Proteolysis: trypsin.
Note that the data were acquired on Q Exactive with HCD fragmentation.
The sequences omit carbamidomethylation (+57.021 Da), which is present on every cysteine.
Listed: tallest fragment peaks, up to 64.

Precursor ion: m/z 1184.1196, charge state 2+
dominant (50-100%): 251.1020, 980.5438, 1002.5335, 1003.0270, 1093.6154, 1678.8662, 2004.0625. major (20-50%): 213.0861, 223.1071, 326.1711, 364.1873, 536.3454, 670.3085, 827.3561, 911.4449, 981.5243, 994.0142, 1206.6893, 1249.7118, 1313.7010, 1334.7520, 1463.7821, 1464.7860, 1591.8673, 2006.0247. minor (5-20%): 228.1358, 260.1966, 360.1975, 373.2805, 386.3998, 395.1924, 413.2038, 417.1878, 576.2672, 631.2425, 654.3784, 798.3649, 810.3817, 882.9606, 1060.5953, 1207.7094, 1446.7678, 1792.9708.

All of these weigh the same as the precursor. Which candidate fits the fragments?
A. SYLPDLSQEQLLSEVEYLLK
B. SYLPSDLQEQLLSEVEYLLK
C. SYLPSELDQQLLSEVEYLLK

The answer is A.

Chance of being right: 99%
Explained peaks:
* 213.09 = internal PD
* 223.11 = a2
* 251.10 = b2
* 260.20 = y2
* 326.17 = internal LPD
* 364.19 = b3
* 373.28 = y3
* 413.20 = internal PDLS
* 536.35 = y4
* 576.27 = b5
* 670.31 = internal PDLSQE
* 980.54 = y8
* 994.01 = y17-NH3 2+
* 1002.53 = y17 2+
* 1003.03 = y17 2+ isotope
* 1093.62 = y9
* 1206.69 = y10
* 1334.75 = y11
* 1446.77 = y12-NH3
* 1463.78 = y12
* 1464.79 = y12 isotope
* 1591.87 = y13
* 1678.87 = y14
* 2004.06 = y17